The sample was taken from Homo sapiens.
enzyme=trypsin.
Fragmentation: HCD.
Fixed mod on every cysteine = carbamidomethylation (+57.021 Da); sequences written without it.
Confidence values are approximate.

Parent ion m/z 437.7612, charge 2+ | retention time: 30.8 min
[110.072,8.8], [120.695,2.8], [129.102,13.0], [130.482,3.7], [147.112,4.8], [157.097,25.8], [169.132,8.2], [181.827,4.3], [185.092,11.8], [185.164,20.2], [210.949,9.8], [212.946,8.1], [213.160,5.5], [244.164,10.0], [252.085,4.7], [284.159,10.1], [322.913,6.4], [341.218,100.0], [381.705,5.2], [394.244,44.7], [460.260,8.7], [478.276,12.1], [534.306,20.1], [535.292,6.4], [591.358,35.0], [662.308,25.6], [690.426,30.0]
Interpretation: SPVLHPPK
Confidence: 0.99
Mass error: +0.7 ppm; Bond coverage: 7 of 7; Protein: Oxidative stress-responsive serine-rich protein 1 (OSER1, Q9NX31); Residues: 84-91; Organism: Homo sapiens; Neutral mass: 873.508 Da; Order not shown by the fragments: none
Peak labels:
* 110.072 = Imm-H
* 129.102 = y1-H2O
* 147.112 = y1
* 157.097 = a2
* 185.092 = b2
* 185.164 = int(VL-CO)
* 213.160 = int(VL)
* 244.164 = y2
* 284.159 = b3
* 341.218 = y3
* 394.244 = y7++
* 478.276 = y4
* 534.306 = b5
* 591.358 = y5
* 690.426 = y6